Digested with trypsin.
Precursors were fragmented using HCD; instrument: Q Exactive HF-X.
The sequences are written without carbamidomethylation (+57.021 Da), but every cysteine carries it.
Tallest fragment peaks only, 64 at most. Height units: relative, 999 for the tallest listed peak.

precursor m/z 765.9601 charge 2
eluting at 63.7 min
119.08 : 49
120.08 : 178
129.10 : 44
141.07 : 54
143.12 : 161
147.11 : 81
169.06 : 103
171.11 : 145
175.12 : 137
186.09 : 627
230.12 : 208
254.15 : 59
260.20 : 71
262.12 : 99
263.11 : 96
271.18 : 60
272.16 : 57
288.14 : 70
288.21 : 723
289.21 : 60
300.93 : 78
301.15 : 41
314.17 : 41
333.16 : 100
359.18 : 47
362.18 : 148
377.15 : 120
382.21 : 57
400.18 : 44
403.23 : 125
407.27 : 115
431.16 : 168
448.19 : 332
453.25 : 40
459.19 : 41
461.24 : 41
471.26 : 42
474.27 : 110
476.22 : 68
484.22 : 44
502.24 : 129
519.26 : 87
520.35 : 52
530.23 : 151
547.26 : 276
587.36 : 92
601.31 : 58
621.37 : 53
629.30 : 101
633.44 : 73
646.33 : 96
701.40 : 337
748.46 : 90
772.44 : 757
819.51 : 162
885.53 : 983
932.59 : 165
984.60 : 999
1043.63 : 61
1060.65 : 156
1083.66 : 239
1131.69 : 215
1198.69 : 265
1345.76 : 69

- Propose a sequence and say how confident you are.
  #1 GLTQAQLADLLFLK (prob. 99%)

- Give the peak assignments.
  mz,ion
120.08,F immonium
129.10,y1-H2O
143.12,a2
147.11,y1
171.11,b2
254.15,b3-H2O
260.20,y2
272.16,b3
382.21,b4-H2O
407.27,y3
453.25,b5-H2O
471.26,b5
520.35,y4
621.37,y11-H2O 2+
633.44,y5
748.46,y6
819.51,y7
932.59,y8
1043.63,y9-NH3
1060.65,y9
1131.69,y10

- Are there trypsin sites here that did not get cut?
  None present.

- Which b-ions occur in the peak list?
  b2, b3 and b5.

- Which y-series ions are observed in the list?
  y1, y2, y3, y4, y5, y6, y7, y8, y9 and y10.